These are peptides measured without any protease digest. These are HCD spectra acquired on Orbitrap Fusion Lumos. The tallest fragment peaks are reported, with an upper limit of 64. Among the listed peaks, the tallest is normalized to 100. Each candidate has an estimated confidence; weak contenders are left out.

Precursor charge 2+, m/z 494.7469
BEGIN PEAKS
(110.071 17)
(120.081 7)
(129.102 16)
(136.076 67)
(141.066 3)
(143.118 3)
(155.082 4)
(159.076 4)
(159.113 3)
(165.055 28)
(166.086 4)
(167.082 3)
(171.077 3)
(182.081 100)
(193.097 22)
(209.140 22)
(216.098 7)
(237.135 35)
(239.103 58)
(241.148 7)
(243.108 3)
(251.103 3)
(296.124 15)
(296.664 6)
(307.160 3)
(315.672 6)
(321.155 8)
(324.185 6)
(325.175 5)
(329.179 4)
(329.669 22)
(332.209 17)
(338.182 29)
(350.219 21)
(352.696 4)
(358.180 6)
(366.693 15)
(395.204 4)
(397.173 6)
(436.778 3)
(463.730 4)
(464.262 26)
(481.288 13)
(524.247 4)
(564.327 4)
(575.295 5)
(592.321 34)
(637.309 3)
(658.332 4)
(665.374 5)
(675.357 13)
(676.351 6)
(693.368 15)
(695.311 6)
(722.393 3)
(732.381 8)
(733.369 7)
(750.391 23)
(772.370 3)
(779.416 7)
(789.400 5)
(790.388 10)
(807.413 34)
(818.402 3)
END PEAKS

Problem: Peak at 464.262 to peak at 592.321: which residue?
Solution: Taking the difference yields 128.059, in agreement with glutamine (Q), residue mass 128.059.

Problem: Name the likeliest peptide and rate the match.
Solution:
1. HVINQTGGY [very strong]

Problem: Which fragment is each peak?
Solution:
* 182.081 = y_1
* 239.103 = y_2
* 296.124 = y_3
* 397.173 = y_4
* 237.135 = b_2
* 350.219 = b_3
* 464.262 = b_4
* 592.321 = b_5
* 296.664 = b_5(2+)
* 693.368 = b_6
* 750.391 = b_7
* 807.413 = b_8
* 332.209 = b_3-H2O
* 575.295 = b_5-NH3
* 675.357 = b_6-H2O
* 338.182 = b_6-H2O(2+)
* 732.381 = b_7-H2O
* 733.369 = b_7-NH3
* 366.693 = b_7-H2O(2+)
* 789.400 = b_8-H2O
* 790.388 = b_8-NH3
* 395.204 = b_8-H2O(2+)
* 209.140 = a_2
* 564.327 = a_5
* 665.374 = a_6
* 722.393 = a_7
* 779.416 = a_8
* 141.066 = TG-H2O internal
* 159.076 = TG internal
* 216.098 = TGG internal
* 243.108 = NQ internal
* 110.071 = H immonium
* 136.076 = Y immonium

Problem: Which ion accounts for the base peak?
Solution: That peak, m/z 182.081, is y_1: the last residue (Y), charge 1+.

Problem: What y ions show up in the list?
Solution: y1, y2, y3 and y4.

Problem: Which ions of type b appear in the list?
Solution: b2, b3, b4, b5, b6, b7 and b8.

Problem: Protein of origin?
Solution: Pre-B-cell leukemia transcription factor 3 (PBX3, P40426), residues 380 to 388.